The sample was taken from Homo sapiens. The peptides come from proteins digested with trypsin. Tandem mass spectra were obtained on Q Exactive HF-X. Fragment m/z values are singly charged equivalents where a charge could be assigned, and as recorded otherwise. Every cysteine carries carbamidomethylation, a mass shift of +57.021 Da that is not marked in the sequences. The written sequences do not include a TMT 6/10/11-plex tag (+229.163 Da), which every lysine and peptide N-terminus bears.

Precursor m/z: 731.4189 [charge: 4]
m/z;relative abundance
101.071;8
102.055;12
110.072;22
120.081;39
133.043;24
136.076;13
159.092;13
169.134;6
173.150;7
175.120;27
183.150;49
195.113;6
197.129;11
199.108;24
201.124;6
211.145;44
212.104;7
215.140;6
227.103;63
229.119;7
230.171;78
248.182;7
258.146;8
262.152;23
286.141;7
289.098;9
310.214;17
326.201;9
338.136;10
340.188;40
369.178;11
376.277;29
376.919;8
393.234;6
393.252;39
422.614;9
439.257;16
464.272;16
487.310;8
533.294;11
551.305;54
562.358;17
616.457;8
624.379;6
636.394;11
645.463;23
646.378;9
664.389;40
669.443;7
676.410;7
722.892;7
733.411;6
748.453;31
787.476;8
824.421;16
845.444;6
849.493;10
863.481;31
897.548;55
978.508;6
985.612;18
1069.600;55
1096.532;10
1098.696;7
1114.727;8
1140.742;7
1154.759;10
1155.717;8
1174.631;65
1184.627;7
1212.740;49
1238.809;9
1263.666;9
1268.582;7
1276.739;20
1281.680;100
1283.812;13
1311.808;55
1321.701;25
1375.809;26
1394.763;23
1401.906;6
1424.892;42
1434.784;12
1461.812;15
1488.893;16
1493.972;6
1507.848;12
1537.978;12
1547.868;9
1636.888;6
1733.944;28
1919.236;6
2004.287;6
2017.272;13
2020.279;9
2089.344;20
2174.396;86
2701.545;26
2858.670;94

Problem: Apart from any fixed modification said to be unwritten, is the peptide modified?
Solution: Yes, it bears oxidation on M1.

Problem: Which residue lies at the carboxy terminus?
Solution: That is arginine (R).

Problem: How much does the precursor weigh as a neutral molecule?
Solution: By the relation M = (m/z − 1.00728) × 4, M is 2921.646 Da.

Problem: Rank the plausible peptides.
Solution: M[Oxidation]KDLSLGGVLLFPVDDKESR
Confidence: confident

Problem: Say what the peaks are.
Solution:
* 102.06 = imm(E)
* 120.08 = imm(F)
* 175.12 = y1+
* 230.17 = cleaved tag
* 262.15 = y2+
* 748.45 = y4+
* 849.49 = b3+
* 863.48 = y5+
* 978.51 = y6+
* 985.61 = b5-CH4SO+
* 1098.70 = b6-CH4SO+
* 1155.72 = b7-CH4SO+
* 1174.63 = y8+
* 1212.74 = b8-CH4SO+
* 1276.74 = b8+
* 1311.81 = b9-CH4SO+
* 1321.70 = y9+
* 1375.81 = b9+
* 1424.89 = b10-CH4SO+
* 1434.78 = y10+
* 1488.89 = b10+
* 1537.98 = b11-CH4SO+
* 1547.87 = y11+

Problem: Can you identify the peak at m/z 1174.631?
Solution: That's y8+ at m/z 1174.631, in other words the last 8 residues (PVDDKESR), charge 1+.